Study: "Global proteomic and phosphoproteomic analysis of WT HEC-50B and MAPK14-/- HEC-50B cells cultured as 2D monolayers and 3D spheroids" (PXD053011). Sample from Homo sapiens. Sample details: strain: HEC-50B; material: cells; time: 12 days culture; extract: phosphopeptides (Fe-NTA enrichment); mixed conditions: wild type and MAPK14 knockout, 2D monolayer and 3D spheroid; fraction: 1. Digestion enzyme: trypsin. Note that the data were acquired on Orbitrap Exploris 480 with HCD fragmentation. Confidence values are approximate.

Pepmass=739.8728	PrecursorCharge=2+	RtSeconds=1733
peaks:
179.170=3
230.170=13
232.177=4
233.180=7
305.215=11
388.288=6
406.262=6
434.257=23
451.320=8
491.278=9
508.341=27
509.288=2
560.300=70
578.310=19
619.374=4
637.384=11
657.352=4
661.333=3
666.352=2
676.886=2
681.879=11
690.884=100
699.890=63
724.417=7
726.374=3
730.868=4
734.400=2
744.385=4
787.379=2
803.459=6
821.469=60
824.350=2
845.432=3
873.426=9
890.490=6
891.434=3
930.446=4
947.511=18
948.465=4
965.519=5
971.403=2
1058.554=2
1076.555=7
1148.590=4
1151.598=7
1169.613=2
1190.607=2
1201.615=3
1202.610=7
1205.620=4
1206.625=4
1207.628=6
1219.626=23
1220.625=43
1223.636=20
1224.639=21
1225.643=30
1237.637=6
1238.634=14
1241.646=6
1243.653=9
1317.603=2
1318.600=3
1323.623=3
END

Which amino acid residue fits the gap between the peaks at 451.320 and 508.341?
The gap is 57.021, which matches glycine (G), residue mass 57.021.

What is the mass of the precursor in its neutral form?
Computed: 1477.731 Da. Method: (m/z − 1.00728) × 2.

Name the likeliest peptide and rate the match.
[TMTpro]-EGS[Phospho]PSEGK[TMTpro] (secure)

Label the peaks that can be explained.
451.320 y1 +K[TMTpro]; 508.341 y2 +G; 637.384 y3 +E; 724.417 y4 +S; 821.469 y5 +P; 434.257 b1 +[TMTpro]-E; 491.278 b2 +G; 971.403 b6; 619.374 y3-H2O; 803.459 y5-H2O; 890.490 y6-H3PO4; 947.511 y7-H3PO4; 560.300 b3-H3PO4; 657.352 b4-H3PO4; 744.385 b5-H3PO4; 824.350 b5-H2O; 873.426 b6-H3PO4; 930.446 b7-H3PO4; 406.262 a1; 690.884 p-H3PO4²⁺; 730.868 p-H2O²⁺; 305.215 tag ion

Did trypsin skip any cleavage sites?
No site was missed.